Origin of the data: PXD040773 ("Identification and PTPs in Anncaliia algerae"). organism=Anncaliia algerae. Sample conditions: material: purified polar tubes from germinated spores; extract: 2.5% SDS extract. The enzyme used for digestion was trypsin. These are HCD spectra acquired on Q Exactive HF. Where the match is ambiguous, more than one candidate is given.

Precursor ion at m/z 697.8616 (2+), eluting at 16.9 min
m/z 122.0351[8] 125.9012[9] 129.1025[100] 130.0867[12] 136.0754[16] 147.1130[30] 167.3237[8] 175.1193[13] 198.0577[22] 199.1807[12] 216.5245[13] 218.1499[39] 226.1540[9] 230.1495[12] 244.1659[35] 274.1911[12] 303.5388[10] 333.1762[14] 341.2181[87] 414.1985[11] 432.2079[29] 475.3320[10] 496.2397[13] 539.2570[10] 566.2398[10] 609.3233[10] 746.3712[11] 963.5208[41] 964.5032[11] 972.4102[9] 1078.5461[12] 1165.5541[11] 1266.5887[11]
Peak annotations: y1-H2O+ (129.10), y9+ (963.52), y2+ (218.15), y1+ (147.11), b4+ (432.21), immonium Y (136.08), y3+ (333.18), y4+ (496.24), y1-NH3+ (130.09), b2+ (230.15), y10+ (1078.55), b4-H2O+ (414.20), y5+ (609.32)
Putative peptide: KTSDPSAVLYDAK 0.99
Mass error: -0.2 ppm | Explained intensity: 51% | Cleavages seen: 8 of 12 | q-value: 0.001 | Protein's organism: Anncaliia algerae | Observed mass: 1393.709 Da